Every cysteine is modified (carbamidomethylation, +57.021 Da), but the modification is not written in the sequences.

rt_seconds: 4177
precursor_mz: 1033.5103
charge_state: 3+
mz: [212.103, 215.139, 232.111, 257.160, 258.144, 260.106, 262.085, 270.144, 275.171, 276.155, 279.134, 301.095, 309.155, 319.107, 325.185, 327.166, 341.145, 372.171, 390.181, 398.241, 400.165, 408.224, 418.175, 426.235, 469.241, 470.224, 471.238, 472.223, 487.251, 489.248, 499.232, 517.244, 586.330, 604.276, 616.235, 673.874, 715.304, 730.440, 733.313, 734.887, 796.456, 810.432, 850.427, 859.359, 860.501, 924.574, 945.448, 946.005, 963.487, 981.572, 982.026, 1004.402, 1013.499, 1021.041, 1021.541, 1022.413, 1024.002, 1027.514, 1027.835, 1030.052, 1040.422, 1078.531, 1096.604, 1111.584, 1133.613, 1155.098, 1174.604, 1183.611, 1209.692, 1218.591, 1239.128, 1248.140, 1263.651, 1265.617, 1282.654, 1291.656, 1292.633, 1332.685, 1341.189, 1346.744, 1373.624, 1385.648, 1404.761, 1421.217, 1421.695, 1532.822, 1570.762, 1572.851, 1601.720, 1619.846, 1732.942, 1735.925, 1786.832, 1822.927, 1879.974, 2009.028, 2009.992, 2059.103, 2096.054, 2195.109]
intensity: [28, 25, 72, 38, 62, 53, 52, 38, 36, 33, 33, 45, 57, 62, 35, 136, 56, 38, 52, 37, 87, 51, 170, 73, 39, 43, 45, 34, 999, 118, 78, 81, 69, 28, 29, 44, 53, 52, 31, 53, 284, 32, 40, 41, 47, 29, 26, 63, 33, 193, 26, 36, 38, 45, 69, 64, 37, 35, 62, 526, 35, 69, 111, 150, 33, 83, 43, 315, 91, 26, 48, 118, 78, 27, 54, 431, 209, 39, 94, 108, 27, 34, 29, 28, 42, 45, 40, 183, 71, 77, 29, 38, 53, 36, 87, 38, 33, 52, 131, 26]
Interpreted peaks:
mz,ion
212.103,int PN
215.139,int TL
232.111,int CV-CO
258.144,b3
260.106,int CV
262.085,int TC
276.155,y2
301.095,int GTC-H2O
319.107,int GTC
327.166,int PAGT
341.145,int PNE
390.181,a4
400.165,b4-H2O
418.175,b4
469.241,y4-H2O
470.224,y4-NH3
487.251,y4
489.248,a5
499.232,b5-H2O
517.244,b5
604.276,b6
673.874,y12++
715.304,b7-H2O
733.313,b7
796.456,y7
810.432,y14++
859.359,b9-H2O
946.005,y17++
981.572,y9
1021.041,y19-H2O++
1021.541,y19-NH3++
1022.413,b10-H2O
1027.514,p-H2O+++
1027.835,p-NH3+++
1030.052,y19++
1040.422,b10
1096.604,y10
1111.584,y20++
1155.098,y21++
1174.604,y22-H2O++
1183.611,y22++
1209.692,y11
1239.128,y23-H2O++
1248.140,y23++
1282.654,y24-H2O++
1291.656,y24++
1332.685,y25-NH3++
1341.189,y25++
1346.744,y12
1532.822,y13
1619.846,y14
1732.942,y15
2059.103,y19
Peptide: VGTCVSEGSYPAGTLSWHLDGKPLVPNEK (confidence 0.99)
Elemental formula: C137H212N36O44S
Calculated mass: 3097.5179 Da
Share of listed intensity explained: 71%
Backbone bonds with an ion: 19 of 28
Protein match: Advanced glycosylation end product-specific receptor (AGER, Q15109)
Measured neutral mass: 3097.509 Da
Residues the ladder does not order: V1-T3, P11-A12, G13-T14, G21-K22, P23-V25, P26-N27, E28-K29

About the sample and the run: The sample was obtained from Homo sapiens. Recorded for this sample: material: lung tissue; clinical group: lung adenocarcinoma tumor; method: nanoLC-MS/MS, Q Exactive Plus, data-dependent, label-free. Digested with trypsin. The fragments were produced by HCD.